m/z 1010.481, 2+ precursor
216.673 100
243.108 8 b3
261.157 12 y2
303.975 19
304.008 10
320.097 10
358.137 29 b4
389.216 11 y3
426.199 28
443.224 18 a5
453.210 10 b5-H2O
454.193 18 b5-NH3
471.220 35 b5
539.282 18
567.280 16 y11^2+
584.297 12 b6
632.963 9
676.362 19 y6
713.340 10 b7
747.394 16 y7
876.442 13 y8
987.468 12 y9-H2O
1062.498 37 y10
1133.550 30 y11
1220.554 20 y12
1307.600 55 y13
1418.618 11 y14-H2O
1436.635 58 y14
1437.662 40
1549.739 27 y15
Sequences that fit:
1. AGNDLIESSAGEEASSLQNK (0.99)
Chemical formula: C81H134N24O36
Calculated monoisotopic mass: 2018.9393 Da
Intensity explained: 67%
Bond coverage: 13 of 19
Protein: Dystonin (DST, A0AAA9SCC2)
Taxon: Bos taurus
Measured neutral mass: 2018.947 Da
Order not fixed by the main ion series: A1-N3, G11-E12, S15-L17, N19-K20

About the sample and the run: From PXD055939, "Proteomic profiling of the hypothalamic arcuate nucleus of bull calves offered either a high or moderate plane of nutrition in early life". Sample from Bos taurus. Experimental condition: material: hypothalamic arcuate nucleus. The sample was digested using trypsin. Recorded with HCD fragmentation (instrument: Q Exactive HF).